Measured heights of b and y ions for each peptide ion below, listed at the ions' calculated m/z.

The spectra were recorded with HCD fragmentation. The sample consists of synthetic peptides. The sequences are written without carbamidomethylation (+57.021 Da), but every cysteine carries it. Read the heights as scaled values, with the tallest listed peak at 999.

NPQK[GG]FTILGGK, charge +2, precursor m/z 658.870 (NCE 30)
147.113 40 y1
204.134 70 y2
212.103 30 b2
261.156 270 y3
340.162 50 b3
374.240 160 y4
487.324 50 y5
553.322 60 y9(2+)
582.299 30 b4
588.372 110 y6
601.848 999 y10(2+)
729.368 10 b5
735.440 260 y7
830.416 10 b6
943.500 30 b7
977.578 180 y8
1056.584 30 b8
1105.636 50 y9
1202.689 10 y10

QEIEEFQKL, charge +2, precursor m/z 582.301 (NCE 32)
132.102 120 y1
258.108 460 b2
260.197 999 y2
371.193 90 b3
388.255 180 y3
453.750 20 y7(2+)
516.753 180 b8(2+)
535.324 430 y4
629.278 70 b5
664.366 450 y5
793.409 699 y6
906.493 410 y7
1035.536 90 y8

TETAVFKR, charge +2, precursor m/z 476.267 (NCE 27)
175.119 67 y1
231.098 500 b2
303.214 33 y2
310.698 17 y5(2+)
332.145 83 b3
361.221 366 y6(2+)
403.182 50 b4
425.743 83 y7(2+)
450.282 200 y3
502.251 17 b5
549.351 233 y4
620.388 283 y5
721.436 999 y6
850.478 33 y7

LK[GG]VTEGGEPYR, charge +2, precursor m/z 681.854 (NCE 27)
175.119 30 y1
356.229 200 b2
435.235 140 y3
455.298 170 b3
556.345 30 b4
621.299 50 y5
625.312 180 y10(2+)
678.321 240 y6
685.388 60 b5
742.409 20 b6
807.363 150 y7
908.411 629 y8
928.473 80 b8
1007.479 999 y9
1249.617 20 y10

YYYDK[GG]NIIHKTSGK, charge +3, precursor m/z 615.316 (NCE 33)
147.113 160 y1
204.134 120 y2
291.166 180 y3
327.134 260 b2
329.188 90 y6(2+)
392.214 300 y4
520.309 230 y5
620.362 400 y10(2+)
657.368 509 y6
677.875 390 y11(2+)
759.407 999 y12(2+)
770.452 330 y7
840.939 290 y13(2+)
883.536 100 y8
997.579 150 y9

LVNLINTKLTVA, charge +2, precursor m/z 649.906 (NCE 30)
189.123 290 y2
213.160 659 b2
327.203 999 b3
440.287 430 b4
531.350 90 y5
553.371 110 b5
746.441 440 y7
859.525 390 y8
972.609 130 y9
1009.640 130 b9
1086.652 230 y10
1110.688 280 b10

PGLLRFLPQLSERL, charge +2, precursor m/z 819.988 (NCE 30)
132.102 80 y1
155.081 140 b2
268.166 350 b3
288.203 549 y2
417.246 60 y3
504.278 140 y4
511.811 170 b9(2+)
537.351 380 b5
568.353 170 b10(2+)
629.867 120 y10(2+)
684.419 90 b6
686.409 100 y11(2+)
754.441 999 b13(2+)
797.503 719 b7
842.473 949 y7
955.557 220 y8
1022.615 190 b9
1102.625 430 y9
1135.699 240 b10
1351.773 340 b12

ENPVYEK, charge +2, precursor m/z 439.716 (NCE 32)
147.113 320 y1
244.093 150 b2
276.155 270 y2
318.174 659 y5(2+)
439.219 869 y3
440.214 180 b4
538.287 300 y4
635.340 999 y5
749.383 20 y6

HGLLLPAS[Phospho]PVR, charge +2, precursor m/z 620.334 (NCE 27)
175.119 170 y1
195.088 539 b2
308.172 460 b3
371.240 460 y3
421.256 529 b4
534.340 999 b5
706.328 779 y6
819.412 270 y7
932.497 300 y8
1045.581 230 y9
1102.602 280 y10

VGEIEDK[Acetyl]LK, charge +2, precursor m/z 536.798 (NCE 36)
147.113 340 y1
157.097 549 b2
260.197 270 y2
286.140 719 b3
394.232 20 y6(2+)
399.224 80 b4
430.302 310 y3
528.266 150 b5
545.329 480 y4
674.372 799 y5
787.456 579 y6
916.499 220 y7
926.483 50 b8
973.520 999 y8

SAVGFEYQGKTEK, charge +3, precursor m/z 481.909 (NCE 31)
147.113 200 y1
159.076 400 b2
258.145 110 b3
276.155 50 y2
315.166 20 b4
377.203 100 y3
427.224 70 y7(2+)
491.746 140 y8(2+)
534.261 50 b10(2+)
562.320 310 y5
565.280 270 y9(2+)
584.785 50 b11(2+)
593.791 999 y10(2+)
643.325 400 y11(2+)
678.843 30 y12(2+)
690.378 180 y6
853.441 450 y7
982.484 250 y8
1186.574 40 y10

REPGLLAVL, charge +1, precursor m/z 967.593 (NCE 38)
286.151 999 b2
440.225 155 b4
553.309 155 b5
666.393 121 b6
682.450 138 y7
737.430 172 b7
836.499 224 b8

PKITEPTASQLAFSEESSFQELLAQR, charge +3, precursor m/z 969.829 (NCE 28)
175.119 699 y1
226.155 300 b2
303.178 300 y2
339.239 100 b3
374.215 999 y3
429.246 100 y7(2+)
487.299 599 y4
527.282 200 b10(2+)
569.329 500 b5
583.824 200 b11(2+)
600.383 400 y5
619.343 300 b12(2+)
729.425 500 y6
736.393 100 b14(2+)
838.467 200 b8
857.484 799 y7
865.436 400 b16(2+)
871.423 100 y15(2+)
952.468 300 b18(2+)
1004.552 799 y8
1053.557 400 b10
1091.584 899 y9
1154.553 200 b21(2+)
1166.642 400 b11
1178.616 999 y10
1237.679 500 b12
1307.659 699 y11
1384.747 300 b13
1436.702 300 y12
1471.779 200 b14
1523.734 599 y13
1600.822 100 b15
1670.802 300 y14